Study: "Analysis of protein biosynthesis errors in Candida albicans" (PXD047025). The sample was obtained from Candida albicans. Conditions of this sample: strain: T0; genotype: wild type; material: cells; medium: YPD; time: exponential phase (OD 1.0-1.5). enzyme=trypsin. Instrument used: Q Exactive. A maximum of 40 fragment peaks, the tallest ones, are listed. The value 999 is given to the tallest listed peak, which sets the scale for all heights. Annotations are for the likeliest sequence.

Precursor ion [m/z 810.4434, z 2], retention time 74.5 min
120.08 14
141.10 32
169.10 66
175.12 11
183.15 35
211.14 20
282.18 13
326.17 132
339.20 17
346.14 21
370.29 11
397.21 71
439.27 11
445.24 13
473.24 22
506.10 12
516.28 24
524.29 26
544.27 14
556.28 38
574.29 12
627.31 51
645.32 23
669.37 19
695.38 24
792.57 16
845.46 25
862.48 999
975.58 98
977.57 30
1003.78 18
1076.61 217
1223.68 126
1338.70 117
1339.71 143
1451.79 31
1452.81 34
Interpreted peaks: y1 +R = 175.12 | y4 +VYS = 524.29 | y8 = 862.48 | y9 +I = 975.58 | y10 +T = 1076.61 | y11 +F = 1223.68 | y12 +D = 1338.70 | y13 +I = 1451.79 | b2 +AP = 169.10 | b3 +I = 282.18 | b4 +D = 397.21 | b5 +F = 544.27 | b6 +T = 645.32 | y8-NH3 = 845.46 | b6-H2O = 627.31 | a2 = 141.10 | a5 = 516.28 | internal PI-CO = 183.15 | internal PI = 211.14 | internal PID = 326.17 | internal IPAG = 339.20 | internal PIDF = 473.24 | internal PIDFT = 574.29 | imm. F = 120.08
Hits:
1. APIDFTIPAGIVYSR (confident, 99%)
Error: +0.2 ppm
Backbone bonds with an ion: 8 of 14
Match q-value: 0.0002
Protein: Ribosome assembly factor mrt4 (MRT4, Q5AC00)
Location: 131-145
Species: Candida albicans
Order taken from the database: A1-P2, P8-I11, V12-S14